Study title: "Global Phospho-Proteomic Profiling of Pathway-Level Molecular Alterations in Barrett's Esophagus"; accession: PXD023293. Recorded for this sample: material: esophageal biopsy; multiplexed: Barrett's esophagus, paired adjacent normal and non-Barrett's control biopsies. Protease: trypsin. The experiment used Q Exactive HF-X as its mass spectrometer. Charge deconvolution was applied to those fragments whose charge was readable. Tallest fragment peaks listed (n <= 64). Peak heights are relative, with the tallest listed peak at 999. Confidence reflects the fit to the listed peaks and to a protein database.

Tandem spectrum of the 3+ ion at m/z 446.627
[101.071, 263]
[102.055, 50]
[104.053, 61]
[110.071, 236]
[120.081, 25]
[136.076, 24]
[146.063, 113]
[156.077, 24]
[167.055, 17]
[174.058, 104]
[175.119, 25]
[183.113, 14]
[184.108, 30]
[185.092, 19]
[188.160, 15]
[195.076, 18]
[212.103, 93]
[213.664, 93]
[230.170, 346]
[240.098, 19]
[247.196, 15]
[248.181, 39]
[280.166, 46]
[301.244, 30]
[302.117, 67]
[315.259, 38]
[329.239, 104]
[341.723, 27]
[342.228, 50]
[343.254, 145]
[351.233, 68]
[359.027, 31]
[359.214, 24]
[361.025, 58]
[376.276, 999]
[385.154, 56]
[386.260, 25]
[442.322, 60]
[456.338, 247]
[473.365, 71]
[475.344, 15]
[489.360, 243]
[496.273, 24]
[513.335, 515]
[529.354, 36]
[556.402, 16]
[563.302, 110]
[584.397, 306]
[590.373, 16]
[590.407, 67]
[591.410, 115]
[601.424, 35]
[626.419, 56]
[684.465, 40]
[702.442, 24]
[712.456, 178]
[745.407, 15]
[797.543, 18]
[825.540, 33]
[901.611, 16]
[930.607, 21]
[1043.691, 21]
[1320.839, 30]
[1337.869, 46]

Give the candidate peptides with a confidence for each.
{"(+229.16)-LLQQLHK(+229.16)": 0.99}

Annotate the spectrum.
y1 376.28, y2 513.34, y3 626.42, b1 343.25, b2 456.34, b3 584.40, b4 712.46, b5 825.54, a1 315.26, a3 556.40, a4 684.47, a5 797.54, precursor 1337.87, imm Q 101.07, imm H 110.07, whole tag 230.17

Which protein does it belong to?
ALS2 C-terminal-like protein (ALS2CL, Q60I27), residues 49 to 55.

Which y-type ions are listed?
y1, y2 and y3.

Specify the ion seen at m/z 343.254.
The ion observed at m/z 343.254 is b1. It represents the first residue (L), charge 1+.